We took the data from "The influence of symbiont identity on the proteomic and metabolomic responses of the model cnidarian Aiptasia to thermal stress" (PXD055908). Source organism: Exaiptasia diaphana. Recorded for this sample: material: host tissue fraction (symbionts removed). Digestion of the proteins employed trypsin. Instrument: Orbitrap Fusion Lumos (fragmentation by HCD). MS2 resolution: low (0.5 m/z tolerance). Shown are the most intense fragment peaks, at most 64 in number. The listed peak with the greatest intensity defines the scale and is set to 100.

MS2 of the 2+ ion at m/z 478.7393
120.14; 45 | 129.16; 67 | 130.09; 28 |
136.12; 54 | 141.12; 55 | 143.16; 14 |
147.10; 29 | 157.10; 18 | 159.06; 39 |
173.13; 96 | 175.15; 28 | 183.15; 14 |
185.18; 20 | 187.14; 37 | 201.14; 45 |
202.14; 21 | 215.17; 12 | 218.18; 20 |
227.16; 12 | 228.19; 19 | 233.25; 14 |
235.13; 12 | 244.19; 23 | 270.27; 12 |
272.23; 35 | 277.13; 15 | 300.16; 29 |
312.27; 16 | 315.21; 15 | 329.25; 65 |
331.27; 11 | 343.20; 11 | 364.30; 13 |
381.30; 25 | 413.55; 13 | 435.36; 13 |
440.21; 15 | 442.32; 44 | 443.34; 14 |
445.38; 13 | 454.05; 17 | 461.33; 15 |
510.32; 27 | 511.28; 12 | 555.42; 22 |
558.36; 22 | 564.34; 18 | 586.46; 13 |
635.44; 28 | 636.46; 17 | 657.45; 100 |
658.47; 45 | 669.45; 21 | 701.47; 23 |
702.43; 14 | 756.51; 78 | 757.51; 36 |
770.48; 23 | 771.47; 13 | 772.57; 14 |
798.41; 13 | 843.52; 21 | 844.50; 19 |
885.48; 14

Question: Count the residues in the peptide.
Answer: Peptide length = 8 residues.

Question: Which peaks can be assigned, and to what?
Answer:
  120.14 imm F
  129.16 y1-H2O
  136.12 imm Y
  147.10 y1
  159.06 a2
  187.14 b2
  201.14 y2-NH3
  218.18 y2
  272.23 a3
  300.16 b3
  329.25 y5++
  381.30 y3
  510.32 y4
  511.28 y4 isotope
  558.36 b5-H2O
  657.45 y5
  658.47 y5 isotope
  770.48 y6
  771.47 y6 isotope
  885.48 y7

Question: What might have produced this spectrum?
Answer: ADLFEYAK (99%)

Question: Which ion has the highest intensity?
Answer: The identity of the m/z 657.45 peak is y5: the last 5 residues (FEYAK), charge 1+.

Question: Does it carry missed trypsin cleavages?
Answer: Zero.

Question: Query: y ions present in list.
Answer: y1, y2, y3, y4, y5, y6 and y7.

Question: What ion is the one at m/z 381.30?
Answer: m/z 381.30 is labelled y3, which refers to the last 3 residues (YAK), charge 1+.